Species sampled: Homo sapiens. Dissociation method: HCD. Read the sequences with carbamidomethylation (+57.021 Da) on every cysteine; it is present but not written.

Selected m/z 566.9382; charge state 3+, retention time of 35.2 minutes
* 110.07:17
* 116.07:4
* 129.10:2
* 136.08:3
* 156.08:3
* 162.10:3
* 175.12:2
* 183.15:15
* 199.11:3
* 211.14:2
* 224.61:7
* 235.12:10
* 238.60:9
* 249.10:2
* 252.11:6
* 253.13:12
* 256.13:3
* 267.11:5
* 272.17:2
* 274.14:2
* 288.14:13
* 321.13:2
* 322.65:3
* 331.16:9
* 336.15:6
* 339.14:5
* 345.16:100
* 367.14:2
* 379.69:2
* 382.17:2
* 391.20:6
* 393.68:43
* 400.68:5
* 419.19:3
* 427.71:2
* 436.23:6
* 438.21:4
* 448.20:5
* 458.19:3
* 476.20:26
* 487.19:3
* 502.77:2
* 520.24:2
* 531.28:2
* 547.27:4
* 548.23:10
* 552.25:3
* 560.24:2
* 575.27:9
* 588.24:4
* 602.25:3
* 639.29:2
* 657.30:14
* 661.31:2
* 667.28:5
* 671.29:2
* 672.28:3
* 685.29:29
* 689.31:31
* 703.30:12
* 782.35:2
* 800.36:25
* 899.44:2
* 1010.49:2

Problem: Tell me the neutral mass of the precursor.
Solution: (m/z − 1.00728) × 3 = 1697.793 Da.

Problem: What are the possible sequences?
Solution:
1) HNSHVNPLPTGYEHP (0.99)

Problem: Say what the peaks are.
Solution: 116.07 is y1, 253.13 is y2, 382.17 is y3, 602.25 is y5, 703.30 is y6, 800.36 is y7, 400.68 is y7++, 1010.49 is y9, 252.11 is b2, 339.14 is b3, 476.20 is b4, 238.60 is b4++, 575.27 is b5, 288.14 is b5++, 689.31 is b6, 345.16 is b6++, 393.68 is b7++, 899.44 is b8, 235.12 is y2-H2O, 685.29 is y6-H2O, 782.35 is y7-H2O, 321.13 is b3-H2O, 458.19 is b4-H2O, 671.29 is b6-H2O, 672.28 is b6-NH3, 336.15 is b6-H2O++, 448.20 is a4, 547.27 is a5, 661.31 is a6, 183.15 is PL-CO internal, 199.11 is PT internal, 211.14 is PL internal, 249.10 is EH-H2O internal, 256.13 is PTG internal, 267.11 is EH internal, 419.19 is PTGY internal, 438.21 is NSHV internal, 487.19 is GYEH internal, 548.23 is PTGYE internal, 110.07 is H immonium, 136.08 is Y immonium

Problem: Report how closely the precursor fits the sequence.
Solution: The calculated value is m/z 566.9376, and the resulting error is +1.0 ppm.

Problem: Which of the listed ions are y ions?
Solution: y1, y2, y3, y5, y6, y7 and y9.

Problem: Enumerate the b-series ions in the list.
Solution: b2, b3, b4, b5, b6, b7 and b8.